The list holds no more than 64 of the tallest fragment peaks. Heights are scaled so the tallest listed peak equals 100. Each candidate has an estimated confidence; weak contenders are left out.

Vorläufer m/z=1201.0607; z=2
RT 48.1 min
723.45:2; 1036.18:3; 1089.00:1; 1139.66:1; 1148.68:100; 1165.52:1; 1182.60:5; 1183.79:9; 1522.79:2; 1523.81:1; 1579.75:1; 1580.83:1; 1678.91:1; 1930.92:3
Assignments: [(1930.92, "y16"), (723.45, "y6"), (1522.79, "y13"), (1678.91, "b14"), (1523.81, "y13 isotope")]
Proposed peptide: K[+57.0215]PGMFFNPEESELDLTYGNR (prob. 10%); or [+57.0215]-KPGMFFNPEESELDLTYGNR (prob. 10%); or KPGM[+57.0215]FFNPEESELDLTYGNR (prob. 10%)

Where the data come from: The sample under study is from Homo sapiens. Protease for the digest: trypsin. Mass spectrometer LTQ Orbitrap, fragmentation CID. MS2 resolution: low (0.5 m/z tolerance).